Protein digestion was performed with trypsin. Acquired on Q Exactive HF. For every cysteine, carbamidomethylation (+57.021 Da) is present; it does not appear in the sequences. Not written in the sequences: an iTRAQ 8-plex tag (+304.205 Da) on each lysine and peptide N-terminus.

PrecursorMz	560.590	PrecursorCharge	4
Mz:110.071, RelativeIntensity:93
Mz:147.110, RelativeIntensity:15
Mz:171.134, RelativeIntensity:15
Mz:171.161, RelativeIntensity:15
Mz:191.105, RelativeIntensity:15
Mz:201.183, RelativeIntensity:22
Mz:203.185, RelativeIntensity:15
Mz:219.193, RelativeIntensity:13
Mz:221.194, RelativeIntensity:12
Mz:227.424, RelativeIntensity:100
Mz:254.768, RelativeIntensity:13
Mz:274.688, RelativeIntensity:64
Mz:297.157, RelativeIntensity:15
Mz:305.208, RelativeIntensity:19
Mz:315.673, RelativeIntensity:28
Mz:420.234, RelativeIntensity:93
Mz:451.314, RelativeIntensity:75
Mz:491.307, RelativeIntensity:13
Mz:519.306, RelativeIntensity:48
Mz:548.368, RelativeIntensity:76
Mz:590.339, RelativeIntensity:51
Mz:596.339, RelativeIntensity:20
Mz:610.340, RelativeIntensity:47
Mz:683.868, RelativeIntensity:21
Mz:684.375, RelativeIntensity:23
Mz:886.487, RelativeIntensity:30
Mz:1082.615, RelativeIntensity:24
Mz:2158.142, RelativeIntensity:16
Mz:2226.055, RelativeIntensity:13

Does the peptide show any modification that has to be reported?
Nope.

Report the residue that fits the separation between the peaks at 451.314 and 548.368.
Gap 97.054: proline (P), residue mass 97.053.

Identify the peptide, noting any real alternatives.
DVAPQAPVHFLVIPK, near certain, 99%

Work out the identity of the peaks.
451.314 = y1 | 548.368 = y2 | 274.688 = y2++ | 420.234 = b1 | 519.306 = b2 | 590.339 = b3 | 886.487 = b6 | 1082.615 = b8 | 610.340 = b9++ | 683.868 = b10++ | 491.307 = a2 | 110.071 = Imm-H | 305.208 = whole tag | 684.375 = b10++ isotope

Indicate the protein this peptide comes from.
Histidine triad nucleotide binding protein 2 (HINT2, A0A452E2L2), residues 80 to 94.